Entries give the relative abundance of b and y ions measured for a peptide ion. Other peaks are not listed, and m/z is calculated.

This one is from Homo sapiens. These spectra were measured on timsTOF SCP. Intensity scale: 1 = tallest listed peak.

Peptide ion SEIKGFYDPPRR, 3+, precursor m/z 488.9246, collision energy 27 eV
(263.166 0.64) y4(2+),(330.166 0.17) b3,(428.273 0.58) y3,(504.257 0.44) y8(2+),(515.282 0.36) b5,(525.326 0.38) y4,(567.777 0.94) b10(2+),(568.304 0.76) y9(2+),
(624.846 1.00) y10(2+),(662.351 0.39) b6,(689.367 0.15) y11(2+),(803.416 0.47) y6,(825.414 0.33) b7,(940.441 0.19) b8

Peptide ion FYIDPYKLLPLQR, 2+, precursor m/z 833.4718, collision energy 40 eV
(303.178 0.65) y2,(311.139 1.00) b2,(424.223 0.41) b3,(513.314 0.77) y4,(539.250 0.57) b4,(626.398 0.22) y5,(739.482 0.50) y6,(799.366 0.57) b6,
(867.577 0.55) y7,(1030.641 0.35) y8,(1127.693 0.61) y9,(1153.629 0.39) b9

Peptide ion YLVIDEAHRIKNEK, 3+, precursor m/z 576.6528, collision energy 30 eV
(276.155 0.09) y2,(277.155 0.43) b2,(376.223 0.21) b3,(390.198 0.31) y3,(462.772 0.44) y7(2+),(498.291 0.23) y8(2+),(518.293 0.17) y4,(620.326 0.59) y10(2+),
(631.377 0.23) y5,(676.868 0.93) y11(2+),(726.402 1.00) y12(2+),(726.902 0.48) b12(2+),(782.944 0.32) y13(2+),(791.423 0.34) b13(2+),(804.414 0.20) b7,(924.537 0.04) y7,
(941.473 0.32) b8,(995.574 0.17) y8,(1239.644 0.29) y10